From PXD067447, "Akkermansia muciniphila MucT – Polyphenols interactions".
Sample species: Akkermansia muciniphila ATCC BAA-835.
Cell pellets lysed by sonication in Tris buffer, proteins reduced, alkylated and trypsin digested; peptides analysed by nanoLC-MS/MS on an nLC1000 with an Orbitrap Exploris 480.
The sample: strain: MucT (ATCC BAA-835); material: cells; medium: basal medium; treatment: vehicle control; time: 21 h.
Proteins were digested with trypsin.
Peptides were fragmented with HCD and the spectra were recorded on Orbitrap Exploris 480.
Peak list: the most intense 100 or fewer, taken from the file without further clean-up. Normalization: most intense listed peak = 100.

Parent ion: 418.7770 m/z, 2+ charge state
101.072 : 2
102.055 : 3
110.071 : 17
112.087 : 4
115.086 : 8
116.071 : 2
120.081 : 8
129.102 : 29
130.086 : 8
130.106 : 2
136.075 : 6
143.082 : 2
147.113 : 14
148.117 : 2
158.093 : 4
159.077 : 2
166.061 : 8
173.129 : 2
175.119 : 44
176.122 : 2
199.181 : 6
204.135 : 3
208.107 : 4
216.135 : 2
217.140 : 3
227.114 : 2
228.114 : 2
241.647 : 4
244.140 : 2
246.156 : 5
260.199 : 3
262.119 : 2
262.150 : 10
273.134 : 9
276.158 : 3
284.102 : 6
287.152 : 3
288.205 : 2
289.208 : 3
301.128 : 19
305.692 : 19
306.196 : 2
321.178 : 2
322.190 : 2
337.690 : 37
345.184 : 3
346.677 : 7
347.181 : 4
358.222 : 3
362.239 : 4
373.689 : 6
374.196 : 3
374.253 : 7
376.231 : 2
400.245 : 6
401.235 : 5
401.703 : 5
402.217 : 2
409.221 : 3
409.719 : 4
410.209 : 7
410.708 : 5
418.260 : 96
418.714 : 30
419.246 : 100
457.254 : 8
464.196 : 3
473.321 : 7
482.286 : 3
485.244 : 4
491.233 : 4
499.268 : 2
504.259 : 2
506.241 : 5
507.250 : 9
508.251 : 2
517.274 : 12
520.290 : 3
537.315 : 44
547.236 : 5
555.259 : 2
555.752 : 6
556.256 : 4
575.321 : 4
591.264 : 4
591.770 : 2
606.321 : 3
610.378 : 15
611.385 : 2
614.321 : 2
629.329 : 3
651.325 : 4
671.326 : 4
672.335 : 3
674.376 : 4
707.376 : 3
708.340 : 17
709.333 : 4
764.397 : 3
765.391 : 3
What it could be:
1. IIHAVRK (0.95)
Molecular formula: C38H69N13O8
Calculated mass: 835.5392 Da
Precursor mass error: +0.3 ppm
Backbone bonds with an ion: 4 of 6
Protein: NADH:flavin oxidoreductase/NADH oxidase (Amuc_1951, B2UNP8)
Residues: 206-212
Protein's organism: Akkermansia muciniphila
Neutral mass: 835.539 Da
Stretches of unproven order: A4-R6
Annotation:
y1 147.11
y4 473.32
y5 610.38
y5 2+ 305.69
y6 2+ 362.24
y1-H2O 129.10
y1-NH3 130.09
a2 199.18
immonium H 110.07
immonium R-NH3 112.09
y1-H2O 13C 130.11
y1 13C 148.12
y5 2+ 13C 306.20
y5 13C 611.39